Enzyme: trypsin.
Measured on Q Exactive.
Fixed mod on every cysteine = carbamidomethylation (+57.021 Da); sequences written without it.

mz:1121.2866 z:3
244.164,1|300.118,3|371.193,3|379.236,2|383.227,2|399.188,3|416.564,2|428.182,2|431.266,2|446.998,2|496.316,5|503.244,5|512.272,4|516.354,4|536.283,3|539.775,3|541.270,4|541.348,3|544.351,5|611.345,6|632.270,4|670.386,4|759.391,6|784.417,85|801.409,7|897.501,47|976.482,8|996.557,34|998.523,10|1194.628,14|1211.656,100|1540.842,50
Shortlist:
#1 IFLGLPAAPGAAGSGFIPSDVLVSQVLPAIN[+0.9840]GSPK [75%]
#2 something else [25%]
Precursor neutral mass: 3360.838 Da
Annotated peaks: y2 244.164, int PSD 300.118, y4-NH3 371.193, int PSDV 399.188, b4 431.266, y5 503.244, int PSDVL 512.272, a5 516.354, b5 544.351, y8 784.417, y9 897.501, y10 996.557, y12-NH3 1194.628, y12 1211.656, b17 1540.842